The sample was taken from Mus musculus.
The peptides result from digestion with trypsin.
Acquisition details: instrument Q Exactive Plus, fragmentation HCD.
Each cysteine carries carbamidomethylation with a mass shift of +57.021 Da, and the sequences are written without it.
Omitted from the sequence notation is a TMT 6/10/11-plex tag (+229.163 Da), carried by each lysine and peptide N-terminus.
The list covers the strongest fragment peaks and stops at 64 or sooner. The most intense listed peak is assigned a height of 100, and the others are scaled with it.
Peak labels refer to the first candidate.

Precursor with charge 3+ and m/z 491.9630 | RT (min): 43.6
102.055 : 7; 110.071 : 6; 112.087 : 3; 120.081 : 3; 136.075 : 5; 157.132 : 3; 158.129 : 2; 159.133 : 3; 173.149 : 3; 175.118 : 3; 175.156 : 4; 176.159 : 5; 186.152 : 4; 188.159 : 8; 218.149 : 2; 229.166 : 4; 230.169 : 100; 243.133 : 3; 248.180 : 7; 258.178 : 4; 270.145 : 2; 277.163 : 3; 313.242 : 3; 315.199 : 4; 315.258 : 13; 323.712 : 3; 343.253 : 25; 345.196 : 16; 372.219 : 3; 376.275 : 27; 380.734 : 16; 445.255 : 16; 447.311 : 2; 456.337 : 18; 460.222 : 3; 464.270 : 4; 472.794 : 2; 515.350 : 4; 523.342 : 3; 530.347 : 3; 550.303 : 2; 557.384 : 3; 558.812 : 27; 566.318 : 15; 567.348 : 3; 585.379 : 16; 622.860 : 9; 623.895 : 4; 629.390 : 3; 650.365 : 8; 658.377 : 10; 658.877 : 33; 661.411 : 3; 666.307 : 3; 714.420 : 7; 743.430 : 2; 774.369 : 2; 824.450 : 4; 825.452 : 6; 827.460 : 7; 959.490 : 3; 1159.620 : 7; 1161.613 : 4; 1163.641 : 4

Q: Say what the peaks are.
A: whole tag at 230.169, y1+ at 376.275, b1+ at 343.253, b2+ at 456.337, b3+ at 585.379, y4++ at 380.734, y5++ at 445.255, y7++ at 566.318, a1+ at 315.258, b4+ at 714.420, immonium E at 102.055, y2-NH3++ at 258.178, y2-NH3+ at 515.350, y3-NH3++ at 315.199, y4-NH3++ at 372.219, y3++ at 323.712, a3+ at 557.384, immonium R-NH3 at 112.087, y3-NH3+ at 629.390, y4-NH3+ at 743.430

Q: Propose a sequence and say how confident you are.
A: ILEENNRK
Confidence: 99%

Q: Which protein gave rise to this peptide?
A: Arginine and glutamate-rich protein 1 (Arglu1, Q3UL36), residues 202 to 209.

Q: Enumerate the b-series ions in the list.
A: b1, b2, b3 and b4.